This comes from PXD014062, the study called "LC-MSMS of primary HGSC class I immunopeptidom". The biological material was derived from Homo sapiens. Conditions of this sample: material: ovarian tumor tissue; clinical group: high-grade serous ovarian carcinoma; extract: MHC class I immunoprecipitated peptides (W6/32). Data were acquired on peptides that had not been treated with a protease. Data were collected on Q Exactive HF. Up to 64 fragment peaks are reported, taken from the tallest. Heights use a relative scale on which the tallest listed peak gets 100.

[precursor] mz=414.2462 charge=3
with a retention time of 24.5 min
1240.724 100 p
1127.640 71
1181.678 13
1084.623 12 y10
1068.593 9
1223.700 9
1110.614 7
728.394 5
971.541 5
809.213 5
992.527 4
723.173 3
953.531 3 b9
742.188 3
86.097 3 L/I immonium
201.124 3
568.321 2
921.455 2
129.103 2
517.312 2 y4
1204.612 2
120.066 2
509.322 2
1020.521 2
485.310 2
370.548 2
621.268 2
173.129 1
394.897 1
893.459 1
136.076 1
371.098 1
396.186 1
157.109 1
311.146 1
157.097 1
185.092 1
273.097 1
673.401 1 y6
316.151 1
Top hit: RPASRGVTQRL, probable, 90%
PTMs: none | Theoretical neutral mass: 1239.7160 Da | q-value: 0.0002 | From protein: Cytospin-B (SPECC1, Q5M775) | Taxon: Homo sapiens | Neutral mass: 1239.717 Da | Order taken from the database: P2-R5, G6-V7, T8-Q9, R10-L11